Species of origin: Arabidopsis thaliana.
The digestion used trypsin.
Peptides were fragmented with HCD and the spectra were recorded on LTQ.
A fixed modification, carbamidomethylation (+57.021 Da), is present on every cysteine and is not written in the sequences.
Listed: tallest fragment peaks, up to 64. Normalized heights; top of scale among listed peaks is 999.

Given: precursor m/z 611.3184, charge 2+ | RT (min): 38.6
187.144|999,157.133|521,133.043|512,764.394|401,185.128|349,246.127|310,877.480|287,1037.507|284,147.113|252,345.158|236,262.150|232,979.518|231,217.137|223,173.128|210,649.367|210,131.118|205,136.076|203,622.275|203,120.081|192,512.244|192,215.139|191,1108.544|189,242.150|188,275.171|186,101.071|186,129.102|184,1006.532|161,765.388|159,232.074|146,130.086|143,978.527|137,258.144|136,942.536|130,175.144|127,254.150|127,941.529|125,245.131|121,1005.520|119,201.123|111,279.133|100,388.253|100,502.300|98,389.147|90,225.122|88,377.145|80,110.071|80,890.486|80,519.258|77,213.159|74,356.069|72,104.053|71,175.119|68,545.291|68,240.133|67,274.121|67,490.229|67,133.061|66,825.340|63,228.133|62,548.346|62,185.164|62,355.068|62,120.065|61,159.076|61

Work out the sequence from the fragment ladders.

In neutral form, the 2+ precursor at m/z 611.3184 has a mass of 1220.622 Da.

The y series goes from the C-terminus, and its starting value is water plus a proton (19.018):
y1 147.113: +128.095 = K
y2 275.171: +128.058 = Q
y3 388.253: +113.082 = L/I
y4 502.300: +114.047 = N
y5 649.367: +147.067 = F
y6 764.394: +115.027 = D
y7 877.480: +113.086 = L/I
y8 1037.507: +160.027 = C(+57.02)
y9 1108.544: +71.037 = A
The gap from the last y ion to the whole peptide (MH+) is 113.09, which corresponds to L/I

The b-ion series, read from the N-terminus, with a start of 1.007 (one proton):
b2 185.128: +184.121 = a gap that may be A + L/I (this step gives no order)
b3 345.158: +160.030 = C(+57.02)

The matched peptide is IACLDFNLQK, calculated mass 1220.622 Da. The masses do not tell L from I, so that choice is not read from the ladders.

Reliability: confident, 99%
Annotation: 157.133 is a2; 133.043 is imm. C(cam); 764.394 is y6; 185.128 is b2; 877.480 is y7; 1037.507 is y8; 147.113 is y1; 345.158 is b3; 649.367 is y5; 120.081 is imm. F; 1108.544 is y9; 275.171 is y2; 101.071 is imm. Q; 129.102 is y1-H2O; 130.086 is y1-NH3; 258.144 is y2-NH3; 388.253 is y3; 502.300 is y4; 389.147 is int(CLD); 377.145 is int(DFN); 519.258 is y8^2+; 490.229 is int(LDFN)